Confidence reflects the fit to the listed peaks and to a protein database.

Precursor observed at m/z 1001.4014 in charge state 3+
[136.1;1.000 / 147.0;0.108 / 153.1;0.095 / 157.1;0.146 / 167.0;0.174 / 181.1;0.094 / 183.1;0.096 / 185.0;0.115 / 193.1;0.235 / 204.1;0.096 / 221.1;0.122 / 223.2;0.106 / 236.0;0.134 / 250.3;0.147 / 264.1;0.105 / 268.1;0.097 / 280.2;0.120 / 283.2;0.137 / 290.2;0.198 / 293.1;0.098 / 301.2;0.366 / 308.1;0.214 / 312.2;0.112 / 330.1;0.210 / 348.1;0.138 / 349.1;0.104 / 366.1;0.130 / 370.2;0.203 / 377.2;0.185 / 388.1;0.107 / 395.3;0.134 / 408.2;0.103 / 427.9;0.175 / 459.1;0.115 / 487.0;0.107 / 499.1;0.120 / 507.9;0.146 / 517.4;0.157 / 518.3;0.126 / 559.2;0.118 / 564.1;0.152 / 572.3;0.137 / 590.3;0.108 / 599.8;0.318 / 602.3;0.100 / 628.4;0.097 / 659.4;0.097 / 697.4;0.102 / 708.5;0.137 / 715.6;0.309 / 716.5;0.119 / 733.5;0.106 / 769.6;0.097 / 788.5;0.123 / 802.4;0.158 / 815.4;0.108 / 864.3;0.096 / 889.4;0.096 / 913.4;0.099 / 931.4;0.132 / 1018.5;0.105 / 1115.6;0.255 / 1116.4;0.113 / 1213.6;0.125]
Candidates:
* GYS[Phospho]YFTGSSPPLS[Phospho]PSTPSESPTFS[Phospho]PGK, 20%
* GYSYFTGSS[Phospho]PPLSPST[Phospho]PSESPTFS[Phospho]PGK, 15%
* GYSYFTGSSPPLS[Phospho]PST[Phospho]PSESPTFS[Phospho]PGK, 15%
* GYS[Phospho]YFTGSS[Phospho]PPLSPSTPSESPTFS[Phospho]PGK, 10%
* something unlisted, 40%
The doubt is over which residue is modified.
Explained peaks, assuming the first: 136.1 = Imm-Y, 147.0 = y1, 193.1 = a2, 204.1 = y2, 221.1 = b2, 283.2 = y3-H2O, 290.2 = b3-H3PO4, 301.2 = y3, 308.1 = y5++, 370.2 = y4-H3PO4 or b3-H2O, 388.1 = b3, 517.4 = y5-H3PO4, 715.6 = y7-H3PO4, 802.4 = y8-H3PO4, 931.4 = y9-H3PO4, 1018.5 = y10-H3PO4, 1115.6 = y11-H3PO4, 1213.6 = y11

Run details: Source organism: Mus musculus. MS used: Orbitrap Fusion Lumos. Fragment masses are of low resolution, good to about 0.5 m/z.